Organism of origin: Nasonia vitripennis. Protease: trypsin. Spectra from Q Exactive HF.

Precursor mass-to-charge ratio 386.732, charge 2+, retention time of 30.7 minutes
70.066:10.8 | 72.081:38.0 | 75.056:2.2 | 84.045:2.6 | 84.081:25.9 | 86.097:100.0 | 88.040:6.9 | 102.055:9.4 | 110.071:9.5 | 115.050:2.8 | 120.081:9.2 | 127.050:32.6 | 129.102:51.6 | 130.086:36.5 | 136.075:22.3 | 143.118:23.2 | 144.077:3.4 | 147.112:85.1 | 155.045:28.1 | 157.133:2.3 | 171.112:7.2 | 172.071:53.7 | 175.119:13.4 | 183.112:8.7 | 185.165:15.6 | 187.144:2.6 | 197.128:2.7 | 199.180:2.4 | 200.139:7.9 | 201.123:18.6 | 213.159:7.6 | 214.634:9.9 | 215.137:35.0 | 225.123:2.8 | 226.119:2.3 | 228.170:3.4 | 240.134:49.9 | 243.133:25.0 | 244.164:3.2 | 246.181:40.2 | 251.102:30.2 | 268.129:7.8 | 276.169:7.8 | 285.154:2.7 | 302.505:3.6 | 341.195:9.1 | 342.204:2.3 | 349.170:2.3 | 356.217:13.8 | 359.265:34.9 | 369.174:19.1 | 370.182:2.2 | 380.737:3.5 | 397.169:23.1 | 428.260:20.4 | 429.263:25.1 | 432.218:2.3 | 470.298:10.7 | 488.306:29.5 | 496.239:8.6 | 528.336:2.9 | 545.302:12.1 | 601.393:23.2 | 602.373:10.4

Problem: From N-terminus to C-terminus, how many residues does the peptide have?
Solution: The peptide is 7 residues long.

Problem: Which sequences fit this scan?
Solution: GNLEIVK, almost certain, 99%

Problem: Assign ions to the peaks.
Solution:
86.097	L/I immonium
147.112	y1
172.071	b2
129.102	y1-H2O
246.181	y2
72.081	V immonium
130.086	y1-NH3
215.137	LE-CO internal
359.265	y3
488.306	y4
155.045	b2-NH3
84.081	K-NH3 immonium
243.133	LE internal
601.393	y5
397.169	b4-NH3
185.165	IV-CO internal
356.217	LEI internal
470.298	y4-H2O
102.055	E immonium
268.129	b3-NH3
213.159	IV internal
144.077	a2
228.170	y2-H2O
225.123	LE-H2O internal
285.154	b3
84.045	E-H2O immonium
342.204	EIV internal

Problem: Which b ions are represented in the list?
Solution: b2 and b3.

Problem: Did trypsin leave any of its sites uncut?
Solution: No, none.

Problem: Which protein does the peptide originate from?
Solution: 26S proteasome non-ATPase regulatory subunit 10 (100123841, A0A7M7GCR7), residues 154 to 160.